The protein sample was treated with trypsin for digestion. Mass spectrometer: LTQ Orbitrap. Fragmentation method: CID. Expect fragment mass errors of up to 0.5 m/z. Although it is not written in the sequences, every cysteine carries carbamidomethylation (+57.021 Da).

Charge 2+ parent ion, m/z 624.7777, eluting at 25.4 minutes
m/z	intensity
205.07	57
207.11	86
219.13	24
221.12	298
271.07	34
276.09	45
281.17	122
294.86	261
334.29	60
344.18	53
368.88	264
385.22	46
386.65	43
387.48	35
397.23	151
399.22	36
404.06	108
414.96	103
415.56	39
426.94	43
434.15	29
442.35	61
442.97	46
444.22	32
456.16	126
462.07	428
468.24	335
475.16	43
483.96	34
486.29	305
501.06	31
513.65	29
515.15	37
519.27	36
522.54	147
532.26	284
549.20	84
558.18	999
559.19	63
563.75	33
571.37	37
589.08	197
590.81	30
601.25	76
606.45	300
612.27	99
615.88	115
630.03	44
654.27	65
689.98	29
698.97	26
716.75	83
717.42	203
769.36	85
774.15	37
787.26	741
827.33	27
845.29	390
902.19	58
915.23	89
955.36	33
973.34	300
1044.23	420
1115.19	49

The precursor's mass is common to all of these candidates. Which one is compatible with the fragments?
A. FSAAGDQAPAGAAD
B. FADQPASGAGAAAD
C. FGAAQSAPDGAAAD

The answer is B. In terms of matched b and y ions, the counts are 10 for A, 20 for B and 12 for C.

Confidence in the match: 99%
Ion assignments: 205.07 = y2, 219.13 = b2, 276.09 = y3, 404.06 = y5, 434.15 = a4, 444.22 = b4-H2O, 462.07 = b4, 475.16 = y6, 532.26 = y7, 559.19 = b5, 601.25 = y8-H2O, 612.27 = b6-H2O, 615.88 = parent-H2O²⁺, 769.36 = y10-H2O, 774.15 = b8, 787.26 = y10, 827.33 = b9-H2O, 845.29 = b9, 902.19 = b10, 915.23 = y11, 955.36 = b11-H2O, 973.34 = b11